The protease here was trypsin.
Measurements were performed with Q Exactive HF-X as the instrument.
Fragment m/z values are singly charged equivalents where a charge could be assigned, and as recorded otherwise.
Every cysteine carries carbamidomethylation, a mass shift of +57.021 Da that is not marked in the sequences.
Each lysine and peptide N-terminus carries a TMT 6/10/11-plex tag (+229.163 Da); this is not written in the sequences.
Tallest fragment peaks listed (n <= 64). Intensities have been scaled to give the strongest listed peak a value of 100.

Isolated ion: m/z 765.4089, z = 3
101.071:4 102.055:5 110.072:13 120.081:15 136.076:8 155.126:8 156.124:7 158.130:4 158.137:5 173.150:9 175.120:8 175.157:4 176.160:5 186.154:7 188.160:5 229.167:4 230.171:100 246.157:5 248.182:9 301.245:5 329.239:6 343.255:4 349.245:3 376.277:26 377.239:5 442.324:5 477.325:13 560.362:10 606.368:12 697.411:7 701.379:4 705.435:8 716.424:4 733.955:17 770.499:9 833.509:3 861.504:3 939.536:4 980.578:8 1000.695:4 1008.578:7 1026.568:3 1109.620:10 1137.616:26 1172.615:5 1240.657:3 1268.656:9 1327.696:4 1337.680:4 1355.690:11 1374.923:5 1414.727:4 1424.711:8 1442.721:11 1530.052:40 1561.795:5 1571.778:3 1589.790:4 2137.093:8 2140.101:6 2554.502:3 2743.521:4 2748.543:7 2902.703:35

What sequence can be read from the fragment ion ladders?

Neutral mass 2293.205 Da (precursor m/z 765.4089, 3+).

y series, C-terminal end first, starting from the mass of water plus a proton (19.018):
y1 376.277: +357.259 = K(+229.16)
y2 477.325: +101.048 = T
y3 606.368: +129.043 = E
y4 705.435: +99.067 = V
y6 939.536: +234.101 = a gap that fits A + Y, or F + S, or H + P (order open)
y7 1026.568: +87.032 = S
Subtract the last y ion from the whole peptide (MH+): 1267.64 = unidentified residues

Start at 1.007 (a proton) and follow the b series from the N-terminus:
b(n) 861.504: +860.497 = unidentified residues
b(n) 1008.578: +147.074 = F
b(n) 1137.616: +129.038 = E
b(n) 1268.656: +131.040 = M
b(n) 1355.690: +87.034 = S
b(n) 1442.721: +87.031 = S
b(n) 1589.790: +147.069 = F

These singly charged ions give only part of the sequence: [860.497]FEMSSFVETK.

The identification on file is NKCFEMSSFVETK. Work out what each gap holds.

860.497 Da is (tmt)-NK(tmt)C(cam), whose residues add up to 860.494.
Calculated mass 2293.206 Da; observed 2293.205 Da.

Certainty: 0.99
Peak labels: 376.277 = y1, 477.325 = y2, 606.368 = y3, 705.435 = y4, 939.536 = y6, 1026.568 = y7, 861.504 = b3, 1008.578 = b4, 1137.616 = b5, 1268.656 = b6, 1355.690 = b7, 1442.721 = b8, 1589.790 = b9, 1337.680 = b7-H2O, 1424.711 = b8-H2O, 1571.778 = b9-H2O, 833.509 = a3, 980.578 = a4, 1109.620 = a5, 1240.657 = a6, 1327.696 = a7, 1414.727 = a8, 1561.795 = a9, 102.055 = imm. E, 120.081 = imm. F, 230.171 = cleaved tag